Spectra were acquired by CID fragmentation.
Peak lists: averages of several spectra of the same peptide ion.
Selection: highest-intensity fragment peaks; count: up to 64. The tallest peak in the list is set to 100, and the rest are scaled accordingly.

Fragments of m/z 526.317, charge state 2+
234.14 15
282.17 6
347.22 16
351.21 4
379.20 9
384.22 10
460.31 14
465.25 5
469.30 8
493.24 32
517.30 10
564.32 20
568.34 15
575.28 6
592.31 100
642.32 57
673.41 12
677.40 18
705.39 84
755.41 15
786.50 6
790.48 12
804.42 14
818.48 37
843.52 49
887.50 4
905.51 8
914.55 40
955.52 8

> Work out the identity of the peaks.
234.14	y2
347.22	y3
460.31	y4
673.41	y6
786.50	y7
843.52	y8
914.55	y9
379.20	b4
493.24	b5
592.31	b6
705.39	b7
818.48	b8
905.51	b9
575.28	b6-NH3
887.50	b9-H2O
351.21	a4
465.25	a5
564.32	a6
677.40	a7
790.48	a8
517.30	prec-H2O++
384.22	GINV internal

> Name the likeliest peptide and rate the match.
HAGINVLISK
Conf.: 0.99

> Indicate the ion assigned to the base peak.
m/z: 592.31 | Ion: b6 | Description: the first 6 residues (HAGINV), charge 1+

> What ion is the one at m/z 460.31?
m/z: 460.31 | Ion: y4 | Description: the last 4 residues (LISK), charge 1+

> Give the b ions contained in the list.
b4, b5, b6, b7, b8 and b9.

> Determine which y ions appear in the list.
y2, y3, y4, y6, y7, y8 and y9.